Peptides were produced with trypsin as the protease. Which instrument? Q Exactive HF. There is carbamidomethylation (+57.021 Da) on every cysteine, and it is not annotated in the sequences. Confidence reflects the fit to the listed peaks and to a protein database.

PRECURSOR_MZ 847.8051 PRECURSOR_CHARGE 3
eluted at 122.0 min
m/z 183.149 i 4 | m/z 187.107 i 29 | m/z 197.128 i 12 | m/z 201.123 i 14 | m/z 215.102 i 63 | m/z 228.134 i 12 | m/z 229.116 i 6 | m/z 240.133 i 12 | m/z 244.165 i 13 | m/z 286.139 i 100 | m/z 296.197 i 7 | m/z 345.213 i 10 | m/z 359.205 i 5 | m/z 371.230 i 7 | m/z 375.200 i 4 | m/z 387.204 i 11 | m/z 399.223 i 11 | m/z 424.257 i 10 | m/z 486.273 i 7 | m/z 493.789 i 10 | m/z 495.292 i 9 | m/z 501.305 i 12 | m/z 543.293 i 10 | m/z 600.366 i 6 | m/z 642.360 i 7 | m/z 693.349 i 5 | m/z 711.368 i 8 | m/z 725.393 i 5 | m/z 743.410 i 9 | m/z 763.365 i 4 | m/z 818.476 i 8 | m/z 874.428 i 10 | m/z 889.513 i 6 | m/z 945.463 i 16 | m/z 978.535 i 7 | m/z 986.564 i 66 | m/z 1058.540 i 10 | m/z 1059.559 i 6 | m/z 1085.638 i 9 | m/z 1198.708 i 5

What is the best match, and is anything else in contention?
DVAIPVVQASEYALVPAAFVGVTPK
Probability: 0.99

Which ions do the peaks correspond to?
244.165	y(2)
345.213	y(3)
501.305	y(5)
600.366	y(6)
818.476	y(8)
889.513	y(9)
986.564	y(10)
493.789	y(10)++
1085.638	y(11)
1198.708	y(12)
215.102	b(2)
286.139	b(3)
399.223	b(4)
187.107	a(2)
371.230	a(4)
197.128	internal PV
201.123	internal VT
228.134	internal VQ
240.133	internal PAA
296.197	internal PVV
375.200	internal AFVG
387.204	internal PAAF
424.257	internal PVVQ
486.273	internal PAAFV
495.292	internal PVVQA
543.293	internal PAAFVG